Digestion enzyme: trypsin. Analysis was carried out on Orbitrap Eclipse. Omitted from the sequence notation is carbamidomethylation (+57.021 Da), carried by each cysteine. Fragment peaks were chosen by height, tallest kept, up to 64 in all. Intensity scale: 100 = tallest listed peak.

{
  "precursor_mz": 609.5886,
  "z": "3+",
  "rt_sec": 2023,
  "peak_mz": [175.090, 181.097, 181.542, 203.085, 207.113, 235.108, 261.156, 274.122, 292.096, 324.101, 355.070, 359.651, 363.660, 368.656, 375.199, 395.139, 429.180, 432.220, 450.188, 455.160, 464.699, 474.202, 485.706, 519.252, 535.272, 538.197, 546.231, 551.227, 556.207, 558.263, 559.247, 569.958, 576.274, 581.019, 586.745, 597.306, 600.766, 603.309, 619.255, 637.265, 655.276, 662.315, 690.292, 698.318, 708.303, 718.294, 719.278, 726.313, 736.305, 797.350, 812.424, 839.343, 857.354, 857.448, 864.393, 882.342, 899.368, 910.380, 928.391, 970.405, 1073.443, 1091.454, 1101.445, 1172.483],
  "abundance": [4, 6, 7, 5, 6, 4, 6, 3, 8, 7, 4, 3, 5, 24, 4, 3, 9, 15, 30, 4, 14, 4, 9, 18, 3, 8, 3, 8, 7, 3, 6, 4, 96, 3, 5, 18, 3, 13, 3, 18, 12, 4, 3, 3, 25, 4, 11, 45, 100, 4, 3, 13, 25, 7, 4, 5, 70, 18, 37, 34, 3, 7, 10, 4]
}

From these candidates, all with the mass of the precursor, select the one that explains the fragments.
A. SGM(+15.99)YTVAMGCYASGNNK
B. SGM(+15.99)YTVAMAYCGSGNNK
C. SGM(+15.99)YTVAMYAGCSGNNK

Pick B, SGM(+15.99)YTVAMAYCGSGNNK. For the b and y ions, the match counts are 16 for A, 23 for B and 19 for C.

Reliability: firm, 99%
Ion assignments: 736.305 [y7], 576.274 [y6], 899.368 [y8], 726.313 [b7], 928.391 [b9], 970.405 [y9], 450.188 [y8^2], 857.354 [b8], 708.303 [b7-H2O], 368.656 [y7^2], 519.252 [y5], 910.380 [b9-H2O], 637.265 [b6-H2O], 432.220 [y4], 839.343 [b8-H2O], 655.276 [b6], 719.278 [y7-NH3], 1101.445 [y10], 485.706 [y9^2], 292.096 [b3], 551.227 [y10^2], 538.197 [b5-H2O], 324.101 [YC internal], 1091.454 [b10], 556.207 [b5], 207.113 [AY-CO internal], 261.156 [y2], 559.247 [y6-NH3], 203.085 [AM internal], 586.745 [y11^2], 882.342 [y8-NH3], 662.315 [b7-CH4SO], 175.090 [AM-CO internal], 864.393 [b9-CH4SO], 375.199 [y3], 718.294 [y7-H2O], 1172.483 [y11], 235.108 [AY internal], 455.160 [b4], 558.263 [y6-H2O], 359.651 [y7-H2O^2], 395.139 [AYC internal], 698.318 [a7], 274.122 [AMA internal], 1073.443 [b10-H2O]